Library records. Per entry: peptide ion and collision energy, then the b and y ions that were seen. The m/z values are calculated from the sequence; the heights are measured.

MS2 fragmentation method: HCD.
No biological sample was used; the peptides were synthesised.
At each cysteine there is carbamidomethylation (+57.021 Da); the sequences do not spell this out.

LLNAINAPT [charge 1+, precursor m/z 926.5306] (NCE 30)
> (217.12, 0.450) "y2"
> (288.16, 0.100) "y3"
> (341.22, 0.820) "b3"
> (412.26, 1.000) "b4"
> (515.28, 0.020) "y5"
> (525.34, 0.140) "b5"
> (639.38, 0.070) "b6"
> (710.42, 0.420) "b7"

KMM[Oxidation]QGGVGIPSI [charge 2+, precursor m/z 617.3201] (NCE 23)
> (132.10, 0.020) "y1"
> (219.13, 0.030) "y2"
> (316.19, 1.000) "y3"
> (459.73, 0.020) "b9^2"
> (508.26, 0.020) "b10^2"
> (551.77, 0.030) "b11^2"
> (748.35, 0.040) "b7"
> (805.37, 0.040) "b8"
> (918.45, 0.760) "b9"
> (1102.54, 0.010) "b11"

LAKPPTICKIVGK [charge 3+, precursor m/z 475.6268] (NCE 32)
> (147.11, 0.050) "y1"
> (185.13, 0.050) "b2"
> (204.13, 0.110) "y2"
> (303.20, 0.080) "y3"
> (352.71, 0.030) "y6^2"
> (409.25, 0.030) "y7^2"
> (410.28, 0.010) "b4"
> (416.29, 0.040) "y4"
> (459.78, 0.020) "y8^2"
> (508.30, 0.170) "y9^2"
> (544.38, 0.040) "y5"
> (556.83, 1.000) "y10^2"
> (608.38, 0.050) "b6"
> (620.88, 0.110) "y11^2"
> (656.39, 0.050) "y12^2"
> (704.41, 0.100) "y6"
> (721.46, 0.020) "b7"
> (817.50, 0.040) "y7"
> (918.54, 0.030) "y8"
> (1015.60, 0.080) "y9"
> (1112.65, 0.040) "y10"

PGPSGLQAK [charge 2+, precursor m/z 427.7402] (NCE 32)
> (147.11, 0.190) "y1"
> (155.08, 0.330) "b2"
> (218.15, 0.140) "y2"
> (339.17, 0.010) "b4"
> (346.21, 0.140) "y3"
> (350.70, 0.580) "y7^2"
> (379.21, 0.040) "y8^2"
> (396.19, 0.040) "b5"
> (459.29, 0.050) "y4"
> (509.27, 0.080) "b6"
> (516.31, 0.220) "y5"
> (603.35, 0.490) "y6"
> (637.33, 0.050) "b7"
> (700.40, 0.540) "y7"
> (757.42, 1.000) "y8"

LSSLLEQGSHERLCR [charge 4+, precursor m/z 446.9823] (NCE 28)
> (175.12, 0.020) "y1"
> (201.12, 0.270) "b2"
> (288.16, 0.080) "b3"
> (401.24, 0.040) "b4"
> (435.72, 0.040) "y6^2"
> (448.23, 0.010) "y3"
> (462.23, 0.120) "y11^3"
> (479.24, 0.050) "y7^2"
> (499.92, 0.060) "y12^3"
> (507.75, 0.370) "y8^2"
> (528.94, 0.060) "y13^3"
> (557.95, 0.060) "y14^3"
> (571.78, 0.600) "y9^2"
> (604.33, 0.010) "y4"
> (636.30, 0.990) "y10^2"
> (692.84, 1.000) "y11^2"
> (749.38, 0.160) "y12^2"

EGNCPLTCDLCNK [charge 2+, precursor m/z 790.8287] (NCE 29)
> (147.11, 0.140) "y1"
> (261.16, 0.100) "y2"
> (301.11, 0.140) "b3"
> (421.19, 0.210) "y3"
> (461.14, 0.140) "b4"
> (534.27, 0.110) "y4"
> (560.76, 0.160) "y9^2"
> (640.78, 0.170) "y10^2"
> (649.30, 0.110) "y5"
> (809.33, 0.290) "y6"
> (910.38, 0.420) "y7"
> (1023.46, 0.150) "y8"
> (1120.51, 1.000) "y9"
> (1280.54, 0.090) "y10"

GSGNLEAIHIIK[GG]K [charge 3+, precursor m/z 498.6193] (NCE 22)
> (145.06, 0.170) "b2"
> (316.13, 0.050) "b4"
> (376.74, 0.050) "y5^2"
> (389.25, 0.020) "y2"
> (429.21, 0.030) "b5"
> (468.80, 0.140) "y7^2"
> (502.33, 0.050) "y3"
> (533.32, 0.500) "y8^2"
> (589.87, 0.420) "y9^2"
> (615.42, 0.030) "y4"
> (646.89, 0.220) "y10^2"
> (675.40, 1.000) "y11^2"
> (752.48, 0.040) "y5"

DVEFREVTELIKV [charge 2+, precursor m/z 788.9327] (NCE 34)
> (215.10, 0.070) "b2"
> (246.18, 1.000) "y2"
> (344.15, 0.030) "b3"
> (359.27, 0.110) "y3"
> (438.22, 0.010) "b7^2"
> (472.35, 0.040) "y4"
> (488.74, 0.040) "b8^2"
> (553.26, 0.090) "b9^2"
> (601.39, 0.010) "y5"
> (609.80, 0.040) "b10^2"
> (617.36, 0.050) "y10^2"
> (647.31, 0.020) "b5"
> (681.89, 0.010) "y11^2"
> (702.44, 0.020) "y6"
> (731.42, 0.050) "y12^2"
> (776.36, 0.030) "b6"
> (875.43, 0.070) "b7"
> (976.47, 0.040) "b8"
> (1105.52, 0.390) "b9"
> (1218.60, 0.380) "b10"
> (1331.68, 0.190) "b11"

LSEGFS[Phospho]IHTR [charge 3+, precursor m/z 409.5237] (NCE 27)
> (175.12, 0.240) "y1"
> (201.12, 0.350) "b2"
> (207.12, 0.110) "y3^2"
> (263.66, 0.040) "y4^2"
> (276.17, 0.430) "y2"
> (347.16, 0.020) "y5^2"
> (413.23, 1.000) "y3"
> (449.20, 0.190) "y7^2"
> (526.31, 0.300) "y4"
> (557.24, 0.100) "y9^2"
> (693.31, 0.140) "y5"
> (897.40, 0.170) "y7"